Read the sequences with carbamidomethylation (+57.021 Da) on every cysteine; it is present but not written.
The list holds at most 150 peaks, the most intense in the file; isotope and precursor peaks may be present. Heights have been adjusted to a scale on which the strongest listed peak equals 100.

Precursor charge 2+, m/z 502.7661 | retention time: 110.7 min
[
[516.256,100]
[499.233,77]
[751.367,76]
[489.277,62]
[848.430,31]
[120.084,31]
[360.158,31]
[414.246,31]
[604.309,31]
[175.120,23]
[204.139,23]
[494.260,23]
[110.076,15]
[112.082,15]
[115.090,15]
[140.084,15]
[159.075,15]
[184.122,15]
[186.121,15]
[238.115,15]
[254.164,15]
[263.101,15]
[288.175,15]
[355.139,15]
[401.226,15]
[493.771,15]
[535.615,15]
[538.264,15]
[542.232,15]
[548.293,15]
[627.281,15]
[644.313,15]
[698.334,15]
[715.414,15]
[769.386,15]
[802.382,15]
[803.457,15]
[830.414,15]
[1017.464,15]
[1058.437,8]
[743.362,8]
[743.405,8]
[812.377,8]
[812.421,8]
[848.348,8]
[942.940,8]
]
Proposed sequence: RPFDQVSR
Confidence in the match: 0.99
Not ruled out: -
Chemical formula: C43H69N15O13
Mass error: -2.3 ppm
Matched intensity: 56%
Bonds covered: 6 of 7
Precursor neutral mass: 1003.518 Da
Residues whose order the peaks leave open: V6-S7
Explained peaks:
- 120.08: imm(F)
- 175.12: y1
- 254.16: b2
- 263.10: int(FD)
- 401.23: b3
- 489.28: y4
- 493.77: precursor-H2O²⁺
- 494.26: precursor-NH3²⁺
- 499.23: b4-NH3
- 516.26: b4
- 604.31: y5
- 627.28: b5-NH3
- 644.31: b5
- 751.37: y6
- 830.41: b7
- 848.43: y7

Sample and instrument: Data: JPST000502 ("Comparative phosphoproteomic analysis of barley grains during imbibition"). The proteins were cleaved with trypsin. Acquisition was done on TripleTOF 5600.